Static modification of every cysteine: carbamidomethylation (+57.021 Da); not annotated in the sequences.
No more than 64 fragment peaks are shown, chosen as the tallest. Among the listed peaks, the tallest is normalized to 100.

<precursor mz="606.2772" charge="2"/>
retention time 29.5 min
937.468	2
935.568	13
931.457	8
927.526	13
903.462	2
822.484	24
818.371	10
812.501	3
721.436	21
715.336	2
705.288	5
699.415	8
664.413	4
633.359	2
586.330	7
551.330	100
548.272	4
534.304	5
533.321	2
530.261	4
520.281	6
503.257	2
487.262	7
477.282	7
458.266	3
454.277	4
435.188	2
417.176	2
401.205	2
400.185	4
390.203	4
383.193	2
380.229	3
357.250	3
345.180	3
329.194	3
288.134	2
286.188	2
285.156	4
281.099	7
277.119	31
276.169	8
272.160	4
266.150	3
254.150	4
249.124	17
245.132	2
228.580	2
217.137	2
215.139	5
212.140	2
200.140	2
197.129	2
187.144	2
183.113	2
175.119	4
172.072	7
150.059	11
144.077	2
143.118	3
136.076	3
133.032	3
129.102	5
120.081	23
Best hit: SKAECEILMM - moderate, 70%
Precursor neutral mass: 1210.540 Da
Labelled peaks: 150.06 = y(1), 818.37 = b(7), 931.46 = b(8), 281.10 = y(2), 705.29 = b(6), 903.46 = a(8)

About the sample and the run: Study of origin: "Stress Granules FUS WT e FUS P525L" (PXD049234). The material is from Homo sapiens. Recorded for this sample: material: stress granule immunoprecipitate; genotype: FUS P525L; treatment: anti-GFP pull-down (GFP-G3BP1); stress: sodium arsenite 0.5 mM. The protease here was trypsin. For these measurements the instrument was Orbitrap Exploris 480 and fragmentation was done by HCD.